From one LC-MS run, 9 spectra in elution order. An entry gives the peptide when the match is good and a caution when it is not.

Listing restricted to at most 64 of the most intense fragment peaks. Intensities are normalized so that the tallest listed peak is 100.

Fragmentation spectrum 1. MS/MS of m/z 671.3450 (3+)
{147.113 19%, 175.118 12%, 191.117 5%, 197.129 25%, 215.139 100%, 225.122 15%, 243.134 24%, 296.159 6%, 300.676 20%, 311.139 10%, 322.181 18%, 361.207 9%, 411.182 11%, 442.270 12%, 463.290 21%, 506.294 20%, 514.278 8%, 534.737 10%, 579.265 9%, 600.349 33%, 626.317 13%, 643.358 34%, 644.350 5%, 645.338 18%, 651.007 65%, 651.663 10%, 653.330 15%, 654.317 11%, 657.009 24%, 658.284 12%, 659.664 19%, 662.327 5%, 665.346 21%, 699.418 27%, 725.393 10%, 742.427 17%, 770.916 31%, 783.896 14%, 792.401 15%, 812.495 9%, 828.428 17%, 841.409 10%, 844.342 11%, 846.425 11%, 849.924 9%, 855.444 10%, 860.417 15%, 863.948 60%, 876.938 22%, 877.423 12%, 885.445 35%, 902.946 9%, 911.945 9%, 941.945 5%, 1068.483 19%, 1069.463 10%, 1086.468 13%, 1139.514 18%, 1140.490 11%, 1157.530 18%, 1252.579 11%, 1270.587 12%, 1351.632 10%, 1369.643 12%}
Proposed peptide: ELADSRNQGDALVHSTK[Carbamyl]K
ID confidence: 0.80
Next best: another sequence or form, 0.20
Explained peaks: {"y(1)": 147.113, "y(4)": 506.294, "y(5)": 643.358, "y(5)^2+": 322.181, "y(6)": 742.427, "y(14)^2+": 792.401, "y(15)^2+": 849.924, "y(16)^2+": 885.445, "b(2)": 243.134, "b(10)": 1086.468, "b(11)": 1157.530, "b(11)^2+": 579.265, "b(12)": 1270.587, "y(5)-NH3": 626.317, "y(6)-NH3": 725.393, "y(12)-NH3^2+": 662.327, "y(14)-NH3^2+": 783.896, "y(15)-NH3^2+": 841.409, "y(16)-NH3^2+": 876.938, "b(2)-H2O": 225.122, "b(3)-H2O": 296.159, "b(4)-H2O": 411.182, "b(6)-H2O": 654.317, "b(10)-H2O": 1068.483, "b(10)-NH3": 1069.463, "b(10)-H2O^2+": 534.737, "b(11)-H2O": 1139.514, "b(11)-NH3": 1140.490, "b(12)-H2O": 1252.579, "a(2)": 215.139, "prec-H2O^3+": 665.346}

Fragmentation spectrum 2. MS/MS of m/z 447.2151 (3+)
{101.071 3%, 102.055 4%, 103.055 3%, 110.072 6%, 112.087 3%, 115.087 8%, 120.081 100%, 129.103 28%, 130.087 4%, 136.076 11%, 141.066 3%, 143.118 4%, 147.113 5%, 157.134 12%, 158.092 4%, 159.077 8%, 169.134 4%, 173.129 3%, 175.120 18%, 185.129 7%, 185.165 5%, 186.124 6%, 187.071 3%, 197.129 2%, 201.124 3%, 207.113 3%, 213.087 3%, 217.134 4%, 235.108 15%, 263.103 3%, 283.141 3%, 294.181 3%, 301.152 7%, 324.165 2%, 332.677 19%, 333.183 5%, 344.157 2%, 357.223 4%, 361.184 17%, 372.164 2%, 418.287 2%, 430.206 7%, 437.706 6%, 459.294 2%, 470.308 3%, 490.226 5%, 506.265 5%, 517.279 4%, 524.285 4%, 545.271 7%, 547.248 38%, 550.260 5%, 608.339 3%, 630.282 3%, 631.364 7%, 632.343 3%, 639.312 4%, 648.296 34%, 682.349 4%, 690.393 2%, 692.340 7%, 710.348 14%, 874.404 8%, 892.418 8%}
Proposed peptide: FGKDPFTGEE[Carbamidomethyl]R
ID confidence: 0.75
Next best: another sequence or form, 0.25
Explained peaks: {"y(1)": 175.120, "y(2)": 361.184, "y(3)": 490.226, "y(4)": 547.248, "y(5)": 648.296, "y(7)": 892.418, "b(5)": 545.271, "b(6)": 692.340, "y(1)-NH3": 158.092, "y(2)-NH3": 344.157, "y(5)-H2O": 630.282, "y(7)-H2O": 874.404, "y(7)-H2O^2+": 437.706, "b(4)-H2O": 430.206, "a(5)": 517.279, "int. TG-H2O": 141.066, "int. TG": 159.077, "int. GK": 186.124, "int. GE": 187.071, "int. DP": 213.087, "int. GKD": 301.152, "immonium E": 102.055, "immonium R-NH3": 112.087, "immonium F": 120.081}

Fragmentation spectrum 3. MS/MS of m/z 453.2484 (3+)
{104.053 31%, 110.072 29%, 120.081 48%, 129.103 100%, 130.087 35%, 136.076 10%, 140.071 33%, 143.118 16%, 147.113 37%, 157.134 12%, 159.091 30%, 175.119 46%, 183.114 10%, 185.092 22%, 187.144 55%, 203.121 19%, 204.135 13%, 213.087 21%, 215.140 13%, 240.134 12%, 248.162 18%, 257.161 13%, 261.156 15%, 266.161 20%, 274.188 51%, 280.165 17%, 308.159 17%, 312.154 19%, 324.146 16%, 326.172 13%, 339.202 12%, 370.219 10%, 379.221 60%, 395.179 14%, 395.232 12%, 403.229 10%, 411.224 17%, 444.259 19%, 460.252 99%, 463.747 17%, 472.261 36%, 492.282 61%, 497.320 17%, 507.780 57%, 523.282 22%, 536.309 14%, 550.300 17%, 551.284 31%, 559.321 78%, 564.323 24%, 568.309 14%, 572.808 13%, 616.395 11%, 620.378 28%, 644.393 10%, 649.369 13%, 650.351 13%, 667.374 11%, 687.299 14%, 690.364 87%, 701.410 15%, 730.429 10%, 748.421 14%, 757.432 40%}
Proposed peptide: QKPDVVMVGEVR at M+1
ID confidence: 0.99
Molecular formula: C58H101N17O18S; Backbone bonds with an ion: 8 of 11
Explained peaks: {"y(1)": 175.119, "y(2)": 274.188, "y(3)": 403.229, "y(4)": 460.252, "y(5)": 559.321, "y(5)^2+": 280.165, "y(6)": 690.364, "b(2)": 257.161, "b(5)": 568.309, "b(6)": 667.374, "b(2)-NH3": 240.134, "b(2)-H2O^2+": 120.081, "b(5)-H2O": 550.300, "b(5)-NH3": 551.284, "b(6)-H2O": 649.369, "b(6)-NH3": 650.351, "int. PDV": 312.154, "int. PDVV": 411.224, "immonium M": 104.053}

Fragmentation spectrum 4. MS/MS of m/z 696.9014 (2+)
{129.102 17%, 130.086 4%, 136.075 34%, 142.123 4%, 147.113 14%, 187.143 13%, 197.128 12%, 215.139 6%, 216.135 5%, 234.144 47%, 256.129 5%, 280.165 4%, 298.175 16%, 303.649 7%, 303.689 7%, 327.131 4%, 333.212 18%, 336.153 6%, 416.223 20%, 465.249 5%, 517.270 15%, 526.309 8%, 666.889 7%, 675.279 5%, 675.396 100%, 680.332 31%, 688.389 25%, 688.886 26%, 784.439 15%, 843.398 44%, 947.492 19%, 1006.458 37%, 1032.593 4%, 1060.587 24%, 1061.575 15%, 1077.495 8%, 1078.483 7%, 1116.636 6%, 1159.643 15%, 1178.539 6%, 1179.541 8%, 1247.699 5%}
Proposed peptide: RAQAVK[Carbamyl]SYLVSK
ID confidence: 0.90
Molecular formula: C61H105N19O18; Backbone bonds with an ion: 5 of 11
Explained peaks: {"y(1)": 147.113, "y(2)": 234.144, "y(3)": 333.212, "b(5)": 526.309, "b(7)": 784.439, "b(9)": 1060.587, "y(1)-H2O": 129.102, "y(1)-NH3": 130.086, "y(2)-H2O": 216.135, "b(8)-H2O^2+": 465.249, "a(9)": 1032.593, "prec-NH3^2+": 688.389, "immonium Y": 136.075, "prec-NH3^2+ iso1": 688.886}

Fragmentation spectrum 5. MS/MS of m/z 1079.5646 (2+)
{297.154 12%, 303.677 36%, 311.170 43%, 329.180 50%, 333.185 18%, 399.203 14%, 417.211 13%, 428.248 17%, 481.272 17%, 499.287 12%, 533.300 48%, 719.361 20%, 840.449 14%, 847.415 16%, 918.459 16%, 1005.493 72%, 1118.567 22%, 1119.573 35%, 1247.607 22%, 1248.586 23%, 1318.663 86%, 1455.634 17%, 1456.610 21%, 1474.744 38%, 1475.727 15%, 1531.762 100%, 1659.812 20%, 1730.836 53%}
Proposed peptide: GGTLVAQGAVADLAAQSD[Methyl]SVTGR
ID confidence: 0.30
Next best: GGTLVAQGAVADLAAQSDSVTGR[Methyl], 0.05; another sequence or form, 0.65
Localization is not certain.
Explained peaks, assuming the first: {"y(3)": 333.185, "y(10)": 1005.493, "y(11)": 1118.567, "y(15)": 1474.744, "y(16)": 1531.762, "y(17)": 1659.812, "y(18)": 1730.836, "b(4)": 329.180, "b(5)": 428.248, "b(6)": 499.287, "b(4)-H2O": 311.170, "b(6)-H2O": 481.272}

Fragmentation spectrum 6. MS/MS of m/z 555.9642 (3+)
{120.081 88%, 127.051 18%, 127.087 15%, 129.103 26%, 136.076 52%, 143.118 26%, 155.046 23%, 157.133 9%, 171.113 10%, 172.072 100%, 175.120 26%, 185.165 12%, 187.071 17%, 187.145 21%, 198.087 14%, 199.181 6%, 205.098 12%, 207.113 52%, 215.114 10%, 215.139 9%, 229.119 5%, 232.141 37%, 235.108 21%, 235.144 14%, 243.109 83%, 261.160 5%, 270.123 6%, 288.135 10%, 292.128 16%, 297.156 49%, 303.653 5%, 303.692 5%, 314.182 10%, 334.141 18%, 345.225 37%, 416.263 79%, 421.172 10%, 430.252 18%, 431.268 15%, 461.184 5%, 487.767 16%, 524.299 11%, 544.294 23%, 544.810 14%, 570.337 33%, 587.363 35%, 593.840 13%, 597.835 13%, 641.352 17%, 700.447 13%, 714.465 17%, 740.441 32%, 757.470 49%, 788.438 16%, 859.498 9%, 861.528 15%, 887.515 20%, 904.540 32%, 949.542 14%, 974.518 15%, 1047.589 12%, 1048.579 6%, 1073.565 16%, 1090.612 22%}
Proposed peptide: no confident match

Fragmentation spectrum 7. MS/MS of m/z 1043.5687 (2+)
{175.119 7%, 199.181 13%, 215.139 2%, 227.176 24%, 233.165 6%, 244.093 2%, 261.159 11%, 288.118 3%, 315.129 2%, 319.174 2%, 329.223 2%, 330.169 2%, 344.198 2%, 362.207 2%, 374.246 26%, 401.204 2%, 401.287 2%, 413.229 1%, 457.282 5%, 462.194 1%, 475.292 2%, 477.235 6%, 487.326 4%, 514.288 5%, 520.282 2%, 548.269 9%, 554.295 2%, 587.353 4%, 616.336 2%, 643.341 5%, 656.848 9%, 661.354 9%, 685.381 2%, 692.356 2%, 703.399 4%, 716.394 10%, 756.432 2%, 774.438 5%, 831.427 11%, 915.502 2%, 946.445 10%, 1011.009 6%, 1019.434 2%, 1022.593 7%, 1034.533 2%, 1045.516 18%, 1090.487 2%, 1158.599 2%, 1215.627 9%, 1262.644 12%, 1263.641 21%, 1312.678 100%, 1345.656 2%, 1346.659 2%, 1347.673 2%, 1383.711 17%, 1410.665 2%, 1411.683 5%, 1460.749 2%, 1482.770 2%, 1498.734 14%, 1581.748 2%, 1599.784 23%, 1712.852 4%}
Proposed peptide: IIFLTEGPGIVDDEGE[Methyl]LVR
ID confidence: 0.45
Next best: another sequence or form, 0.55
Explained peaks: {"y(1)": 175.119, "y(5)": 587.353, "y(6)": 716.394, "y(7)": 831.427, "y(8)": 946.445, "y(9)": 1045.516, "y(10)": 1158.599, "y(11)": 1215.627, "y(12)": 1312.678, "y(12)^2+": 656.848, "y(14)": 1498.734, "y(15)": 1599.784, "y(16)": 1712.852, "b(2)": 227.176, "b(3)": 374.246, "b(4)": 487.326, "b(7)": 774.438, "y(15)-H2O": 1581.748, "b(7)-H2O": 756.432, "a(2)": 199.181, "prec-H2O^2+": 1034.533, "int. LT": 215.139, "int. IF-CO": 233.165, "int. IF": 261.159, "int. TEG": 288.118, "int. FLT-H2O": 344.198, "int. FLT": 362.207, "int. LTEG": 401.204, "int. IFLT": 475.292}

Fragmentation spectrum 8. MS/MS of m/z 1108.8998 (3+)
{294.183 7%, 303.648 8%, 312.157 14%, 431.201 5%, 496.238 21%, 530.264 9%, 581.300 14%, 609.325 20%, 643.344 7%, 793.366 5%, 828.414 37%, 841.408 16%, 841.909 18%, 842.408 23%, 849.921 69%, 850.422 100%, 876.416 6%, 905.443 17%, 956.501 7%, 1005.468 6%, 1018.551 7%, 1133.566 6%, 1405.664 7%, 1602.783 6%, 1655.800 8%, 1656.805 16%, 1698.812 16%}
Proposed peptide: MLDAVIDFLPSPVDIPPVTGELENGEK[Carbamyl]TER
ID confidence: 0.35
Next best: another sequence or form, 0.65
Explained peaks: {"y(7)": 876.416, "y(8)": 1005.468, "y(12)": 1405.664, "y(15)": 1698.812, "y(15)^2+": 849.921, "b(4)": 431.201, "b(5)": 530.264, "b(6)": 643.344, "b(8)": 905.443, "y(15)-NH3^2+": 841.408, "int. PPV": 294.183, "int. PVD": 312.157, "int. PSPVD": 496.238, "int. PSPVDI": 609.325, "y(15)-NH3^2+ iso1": 841.909, "y(15)-NH3^2+ iso2": 842.408, "y(15)^2+ iso1": 850.422}

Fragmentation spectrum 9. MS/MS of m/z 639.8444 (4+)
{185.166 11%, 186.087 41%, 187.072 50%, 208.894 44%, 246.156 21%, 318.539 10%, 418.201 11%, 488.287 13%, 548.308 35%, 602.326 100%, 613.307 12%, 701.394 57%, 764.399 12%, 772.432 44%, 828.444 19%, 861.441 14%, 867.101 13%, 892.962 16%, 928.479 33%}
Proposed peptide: RIEVGKEN[Deamidated]TTIIDGAGEAVNIEAR
ID confidence: 0.70
Next best: another sequence or form, 0.30
Explained peaks: {"y(2)": 246.156, "y(4)": 488.287, "y(5)": 602.326, "y(6)": 701.394, "y(7)": 772.432, "b(14)^2+": 764.399, "b(16)^2+": 828.444, "b(17)^2+": 892.962, "b(18)^2+": 928.479, "int. GAG": 186.087, "int. GE": 187.072}

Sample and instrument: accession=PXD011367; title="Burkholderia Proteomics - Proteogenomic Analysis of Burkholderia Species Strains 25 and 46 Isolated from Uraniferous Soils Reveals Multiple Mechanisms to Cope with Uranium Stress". The sample was sourced from Burkholderia sp. H5.7(2011). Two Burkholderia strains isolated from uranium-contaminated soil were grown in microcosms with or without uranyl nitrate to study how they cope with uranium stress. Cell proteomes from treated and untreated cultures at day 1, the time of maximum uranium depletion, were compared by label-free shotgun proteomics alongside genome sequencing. Conditions of this sample: strain: SRS-46; genome: SAMN08567954; material: cells; treatment: untreated (no uranium); dose: 0 µM uranium; time: 1 day; medium: 4 M medium with 0.04% yeast extract. Proteins were proteolysed with trypsin. Which instrument? Q Exactive.